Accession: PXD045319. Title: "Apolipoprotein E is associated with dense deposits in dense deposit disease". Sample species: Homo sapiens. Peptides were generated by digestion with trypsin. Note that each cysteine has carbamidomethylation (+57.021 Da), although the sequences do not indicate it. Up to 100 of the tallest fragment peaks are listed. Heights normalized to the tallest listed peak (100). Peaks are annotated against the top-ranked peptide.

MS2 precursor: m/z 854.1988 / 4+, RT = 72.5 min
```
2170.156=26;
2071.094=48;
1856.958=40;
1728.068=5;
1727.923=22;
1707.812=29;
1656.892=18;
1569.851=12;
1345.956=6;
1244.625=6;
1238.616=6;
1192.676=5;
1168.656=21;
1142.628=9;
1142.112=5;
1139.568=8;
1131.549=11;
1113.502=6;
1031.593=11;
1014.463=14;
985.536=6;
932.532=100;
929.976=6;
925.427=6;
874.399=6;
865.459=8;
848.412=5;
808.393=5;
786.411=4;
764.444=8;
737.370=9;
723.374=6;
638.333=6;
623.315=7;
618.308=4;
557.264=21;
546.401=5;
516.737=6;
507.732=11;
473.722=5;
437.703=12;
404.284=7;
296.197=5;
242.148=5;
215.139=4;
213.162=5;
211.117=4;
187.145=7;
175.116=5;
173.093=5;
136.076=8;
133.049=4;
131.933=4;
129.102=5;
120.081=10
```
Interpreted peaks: 175.116 is y1 +R; 764.444 is y8; 932.532 is y10 +PA; 1031.593 is y11 +V; 1168.656 is y12 +H; 1569.851 is y17; 1656.892 is y18 +S; 1727.923 is y19 +A; 1856.958 is y20 +E; 985.536 is y21²⁺ +I; 2071.094 is y22 +T; 2170.156 is y23 +V; 1142.112 is y24²⁺ +L; 874.399 is b9; 1131.549 is b12 +ASV; 1244.625 is b13 +L; 1014.463 is b11-H2O; 187.145 is internal TI-CO; 213.162 is internal VL; 215.139 is internal TI
Leading candidate: VM(ox)GSSGPLEASVLVTIEASGSSAVHVPAPGGAPPIR, probability 90%
Mods: oxidation on M2 | Chemical formula: C148H245N41O49S | Monoisotopic mass: 3412.7661 Da | Backbone bonds with an ion: 14 of 35 | Source protein: Basement membrane-specific heparan sulfate proteoglycan core protein (HSPG2, P98160) | Precursor neutral mass: 3412.766 Da | Order not shown by the fragments: V1-E9, A10-V12, G20-V24, P27-A28, P29-I35